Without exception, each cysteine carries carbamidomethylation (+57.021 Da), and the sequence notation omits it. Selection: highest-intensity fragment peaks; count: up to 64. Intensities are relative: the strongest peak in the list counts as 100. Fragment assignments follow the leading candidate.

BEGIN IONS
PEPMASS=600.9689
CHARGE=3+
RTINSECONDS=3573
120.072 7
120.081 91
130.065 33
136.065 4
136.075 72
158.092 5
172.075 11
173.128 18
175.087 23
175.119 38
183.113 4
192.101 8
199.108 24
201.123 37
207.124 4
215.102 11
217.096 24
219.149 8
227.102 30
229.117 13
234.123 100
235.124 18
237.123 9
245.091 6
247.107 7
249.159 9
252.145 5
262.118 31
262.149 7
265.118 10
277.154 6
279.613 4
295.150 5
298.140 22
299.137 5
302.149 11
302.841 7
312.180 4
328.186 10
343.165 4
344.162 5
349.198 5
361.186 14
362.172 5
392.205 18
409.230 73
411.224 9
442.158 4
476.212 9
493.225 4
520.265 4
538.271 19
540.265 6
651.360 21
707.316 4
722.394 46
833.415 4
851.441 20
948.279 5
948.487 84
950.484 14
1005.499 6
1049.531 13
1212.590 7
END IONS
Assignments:
m/z 175.119: y1
m/z 312.180: y2
m/z 409.230: y3
m/z 538.271: y4
m/z 651.360: y5
m/z 722.394: y6
m/z 851.441: y7
m/z 948.487: y8
m/z 1049.531: y9
m/z 1212.590: y10
m/z 262.118: b2
m/z 361.186: b3
m/z 476.212: b4
m/z 158.092: y1-17
m/z 295.150: y2-17
m/z 392.205: y3-17
m/z 520.265: y4-18
m/z 833.415: y7-18
m/z 245.091: b2-17
m/z 344.162: b3-17
m/z 234.123: a2
m/z 199.108: internal TP
m/z 201.123: internal DL-28
m/z 215.102: internal VD
m/z 227.102: internal PE
m/z 229.117: internal DL
m/z 237.123: internal YT-28
m/z 247.107: internal YT-18
m/z 249.159: internal LY-28
m/z 265.118: internal YT
m/z 277.154: internal LY
m/z 298.140: internal PEA
m/z 328.186: internal VDL
m/z 362.172: internal FVD
m/z 411.224: internal PEAL
m/z 540.265: internal PEALE
m/z 120.081: imm F
m/z 136.075: imm Y
Peptide matches:
#1 NFVDLYTPEALEPHR	0.99
Modified residues: none; Error: +0.3 ppm; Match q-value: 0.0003

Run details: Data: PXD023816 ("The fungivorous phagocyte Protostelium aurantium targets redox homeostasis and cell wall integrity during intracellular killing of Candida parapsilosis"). Species in the dataset: Lodderomyces parapsilosis and Planoprotostelium fungivorum. Sample details: material: amoeba trophozoite cytoplasmic granules; medium: 2 mM phosphate buffer with Candida parapsilosis as food; extract: 2% acetic acid extract of membrane pellet, 10 kDa concentrated. The sample was digested using trypsin. Run on Q Exactive HF.